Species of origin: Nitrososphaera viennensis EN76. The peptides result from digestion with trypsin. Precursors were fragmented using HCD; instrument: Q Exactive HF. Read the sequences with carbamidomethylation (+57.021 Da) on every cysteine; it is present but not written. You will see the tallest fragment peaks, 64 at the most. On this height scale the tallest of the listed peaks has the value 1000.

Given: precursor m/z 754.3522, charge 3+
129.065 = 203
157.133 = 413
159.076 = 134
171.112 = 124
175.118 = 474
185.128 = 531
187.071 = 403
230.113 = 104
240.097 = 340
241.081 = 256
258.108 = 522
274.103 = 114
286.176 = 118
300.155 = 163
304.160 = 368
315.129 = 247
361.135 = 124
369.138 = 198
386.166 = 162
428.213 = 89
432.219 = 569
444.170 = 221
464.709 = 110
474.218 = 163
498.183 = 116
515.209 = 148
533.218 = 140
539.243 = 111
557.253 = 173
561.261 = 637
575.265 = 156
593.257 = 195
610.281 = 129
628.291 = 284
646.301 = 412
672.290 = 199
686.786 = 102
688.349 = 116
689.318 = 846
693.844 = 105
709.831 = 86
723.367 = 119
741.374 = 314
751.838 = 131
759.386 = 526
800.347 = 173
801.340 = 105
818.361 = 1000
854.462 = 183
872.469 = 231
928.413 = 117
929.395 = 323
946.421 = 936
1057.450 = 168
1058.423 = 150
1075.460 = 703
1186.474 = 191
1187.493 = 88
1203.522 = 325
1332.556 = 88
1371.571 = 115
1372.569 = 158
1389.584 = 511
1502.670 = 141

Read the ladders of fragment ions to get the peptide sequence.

In neutral form, the 3+ precursor at m/z 754.3522 has a mass of 2260.035 Da.

y series | from C-terminus | start H2O + H+ (19.018):
y1 175.118: +156.100 = R
y2 304.160: +129.042 = E
y3 432.219: +128.059 = Q
y4 561.261: +129.042 = E
y5 689.318: +128.057 = Q
y6 818.361: +129.043 = E
y7 946.421: +128.060 = Q
y8 1075.460: +129.039 = E
y9 1203.522: +128.062 = Q
y10 1332.556: +129.034 = E
y11 1389.584: +57.028 = G
y12 1502.670: +113.086 = L/I
Beyond the last y ion, up to the whole peptide (MH+): 758.37 = an unresolved gap

The b series goes from the N-terminus, and its starting value is a proton (1.007):
b2 185.128: +184.121 = perhaps A + L/I (order unknown)
b3 286.176: +101.048 = T
b 646.301: +360.125 = an unresolved gap
b 759.386: +113.085 = L/I
b 872.469: +113.083 = L/I

Result: [184.121 Da]T[360.125 Da]LLGEQEQEQEQER, incomplete where a mass is shown. Mass does not tell L from I, so L stands for either.

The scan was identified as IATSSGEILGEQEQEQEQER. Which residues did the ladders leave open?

The gap of 184.121 is IA, calculated 184.121.
The gap of 360.125 is SSGE, calculated 360.128.
Its calculated mass is 2260.046 Da, and the precursor gives 2260.035.

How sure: high
Explained peaks:
a2: 157.133
internal GE-CO: 159.076
internal LG: 171.112
y1: 175.118
b2: 185.128
internal GE: 187.071
internal EQ-CO: 230.113
internal EQ-H2O: 240.097
internal EQ: 258.108
internal SGE: 274.103
b3: 286.176
internal GEI: 300.155
y2: 304.160
internal GEQ: 315.129
internal SSGE: 361.135
internal QEQ: 386.166
internal LGEQ: 428.213
y3: 432.219
internal GEQE: 444.170
y7-H2O^2: 464.709
internal EQEQ: 515.209
y4: 561.261
y9-H2O^2: 593.257
b7-H2O: 628.291
b7: 646.301
y5-NH3: 672.290
y11-NH3^2: 686.786
y5: 689.318
b8-H2O: 741.374
y12^2: 751.838
b8: 759.386
y6-H2O: 800.347
y6-NH3: 801.340
y6: 818.361
b9-H2O: 854.462
b9: 872.469
y7-H2O: 928.413
y7-NH3: 929.395
y7: 946.421
y8-H2O: 1057.450
y8: 1075.460
y9: 1203.522
y10: 1332.556
y11-H2O: 1371.571
y11-H2O 13C: 1372.569
y11: 1389.584
y12: 1502.670